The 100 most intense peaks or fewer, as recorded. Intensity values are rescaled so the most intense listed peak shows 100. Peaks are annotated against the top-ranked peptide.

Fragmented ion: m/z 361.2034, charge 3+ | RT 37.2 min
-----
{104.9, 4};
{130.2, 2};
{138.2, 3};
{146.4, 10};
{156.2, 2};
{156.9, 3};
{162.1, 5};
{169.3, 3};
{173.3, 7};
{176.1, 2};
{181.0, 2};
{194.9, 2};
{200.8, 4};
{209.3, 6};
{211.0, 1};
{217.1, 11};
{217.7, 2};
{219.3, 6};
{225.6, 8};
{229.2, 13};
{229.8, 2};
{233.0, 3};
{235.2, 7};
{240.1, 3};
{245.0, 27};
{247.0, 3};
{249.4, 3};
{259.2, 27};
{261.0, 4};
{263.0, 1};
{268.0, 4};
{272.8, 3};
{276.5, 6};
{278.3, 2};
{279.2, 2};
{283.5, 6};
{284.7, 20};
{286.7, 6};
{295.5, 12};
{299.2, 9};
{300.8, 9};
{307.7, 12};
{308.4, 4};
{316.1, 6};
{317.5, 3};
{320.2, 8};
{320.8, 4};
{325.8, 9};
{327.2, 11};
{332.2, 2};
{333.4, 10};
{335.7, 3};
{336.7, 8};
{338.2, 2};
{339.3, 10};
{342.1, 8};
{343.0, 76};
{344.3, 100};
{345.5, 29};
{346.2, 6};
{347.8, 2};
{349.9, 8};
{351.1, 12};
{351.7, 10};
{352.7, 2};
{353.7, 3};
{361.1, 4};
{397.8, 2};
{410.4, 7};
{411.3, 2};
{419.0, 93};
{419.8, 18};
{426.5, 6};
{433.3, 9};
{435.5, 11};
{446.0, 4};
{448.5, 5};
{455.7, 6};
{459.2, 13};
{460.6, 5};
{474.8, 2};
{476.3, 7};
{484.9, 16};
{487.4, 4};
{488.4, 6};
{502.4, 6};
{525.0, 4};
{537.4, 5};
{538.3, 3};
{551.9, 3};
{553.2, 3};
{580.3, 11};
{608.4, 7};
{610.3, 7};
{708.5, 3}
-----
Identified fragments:
476.3	y4
295.5	y5++ +I
245.0	b2 +ML
346.2	b3 +T
419.0	b7++
229.2	y2-NH3
327.2	y3-H2O
217.1	a2
Possible identities: {"MLTFIMVAR": "very likely, 85%"}
Mass error: +5.5 ppm | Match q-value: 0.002 | Protein: Cullin-associated NEDD8-dissociated protein 2 (CAND2, O75155) | Position in protein: 1126-1134 | Stretches of unproven order: M1-L2, M6-V7, A8-R9

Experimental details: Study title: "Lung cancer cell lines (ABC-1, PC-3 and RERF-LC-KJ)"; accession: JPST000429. The sample analysed here came from Homo sapiens. Recorded for this sample: strain: RERF-LC-KJ; material: cells; health: lung adenocarcinoma. The peptides come from proteins digested with trypsin. Setup: LTQ Orbitrap, CID. Expect fragment mass errors of up to 0.5 m/z.